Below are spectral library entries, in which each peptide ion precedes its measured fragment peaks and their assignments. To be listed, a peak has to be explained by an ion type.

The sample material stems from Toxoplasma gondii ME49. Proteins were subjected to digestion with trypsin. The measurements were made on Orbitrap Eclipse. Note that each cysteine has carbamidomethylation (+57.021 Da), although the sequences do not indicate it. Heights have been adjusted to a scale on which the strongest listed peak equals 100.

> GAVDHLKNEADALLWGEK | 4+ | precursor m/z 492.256
129.07 5 b2
129.10 12 y1-H2O
130.09 9 y1-NH3
147.11 18 y1
159.08 5 internal AD-CO
159.09 32 imm. W
187.07 6 internal AD
244.09 5 internal NE
251.62 19 y4-NH3^2
258.14 9 y2-H2O
276.16 7 y2
300.17 5 internal LW
315.13 4 internal NEA
316.67 6 y5^2
333.18 60 y3
373.15 8 internal WGE
474.24 6 b9-NH3^2
480.22 9 b5
482.75 8 b9^2
501.25 4 y4-H2O
509.26 5 b10-H2O^2
509.75 4 b10-NH3^2
518.26 23 b10^2
519.26 100 y4
565.31 7 a6
566.77 9 b11-H2O^2
575.78 25 b11^2
593.30 17 b6
602.29 10 b12-H2O^2
602.79 17 b12-NH3^2
611.30 39 b12^2
632.34 56 y5
667.84 9 b13^2
721.40 7 b7
745.42 5 y6
835.44 4 b8
964.49 9 b9
1035.52 8 b10
1150.56 4 b11
1221.58 6 b12
Posterior probability: 99%

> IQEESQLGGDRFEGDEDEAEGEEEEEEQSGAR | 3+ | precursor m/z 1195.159
175.12 26 y1
216.10 14 internal SQ
225.12 25 b2-NH3
240.10 11 internal QE-H2O
241.08 35 internal EE-H2O
242.15 69 b2
258.11 22 internal QE
259.09 20 internal EE
303.18 14 y3
316.11 11 internal DEA
369.14 13 internal QEE-H2O
371.19 25 b3
387.15 15 internal QEE
390.21 28 y4
474.18 10 internal QEES
500.24 12 b4
501.24 12 y5-NH3
518.27 34 y5
647.31 39 y6
776.36 49 y7
887.38 10 y8-H2O
905.40 48 y8
1016.43 10 y9-H2O
1017.42 10 y9-NH3
1034.44 45 y9
1145.47 13 y10-H2O
1163.49 55 y10
1292.53 21 y11
1349.55 100 y12
1378.55 12 y25^2
1460.58 11 y13-H2O
1478.59 30 y13
1479.59 32 y13 iso1
1549.63 26 y14
1550.63 30 y14 iso1
1660.67 10 y15-H2O
1663.16 16 y30-NH3^2
1678.67 18 y15
1679.67 25 y15 iso1
1793.69 10 y16
Posterior probability: 99%

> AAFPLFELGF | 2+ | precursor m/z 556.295
86.10 28 imm. L/I
102.06 3 imm. E
115.09 7 a2
120.08 100 imm. F
143.08 7 b2
166.09 55 y1
171.11 4 internal LG
183.15 11 internal PL-CO
211.14 18 internal PL
215.14 8 internal EL-CO
223.11 46 y2
225.12 4 internal EL-H2O
243.13 6 internal EL
245.13 9 internal FP
249.12 3 internal FE-CO
277.12 11 internal FE
290.15 6 b3
336.19 6 y3
358.21 16 internal FPL
387.20 4 b4
390.20 7 internal LFE
472.29 6 a5
487.26 28 internal PLFE
500.29 8 b5
600.34 10 internal PLFEL
619.36 4 a6
647.35 3 b6
748.40 3 a7
758.38 2 b7-H2O
776.40 7 b7
822.44 6 y7
Posterior probability: 99%

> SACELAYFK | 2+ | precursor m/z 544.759
84.04 15 imm. E-H2O
84.08 19 imm. K-NH3
86.10 88 imm. L/I
120.08 32 imm. F
129.10 29 y1-H2O
130.09 14 y1-NH3
131.08 100 a2
133.04 48 imm. C(cam)
136.08 34 imm. Y
147.11 38 y1
159.08 59 b2
294.18 31 y2
403.16 22 internal CEL
456.72 18 y7-H2O^2
457.25 28 y3
474.20 16 internal ACEL
528.28 41 y4
641.37 34 y5
770.40 24 y6
930.43 54 y7
Posterior probability: 99%

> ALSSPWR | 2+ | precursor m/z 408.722
86.10 87 imm. L/I
112.09 3 imm. R-NH3
157.13 67 a2
175.12 33 y1
185.13 14 b2
201.12 3 internal LS
256.15 4 internal PW-CO
284.14 5 internal PW
344.17 4 y2-NH3
361.20 3 y2
441.22 18 y3-NH3
458.25 18 y3
528.26 3 y4-NH3
545.28 9 y4
614.30 5 y5-H2O
632.32 100 y5
745.40 5 y6
Posterior probability: 99%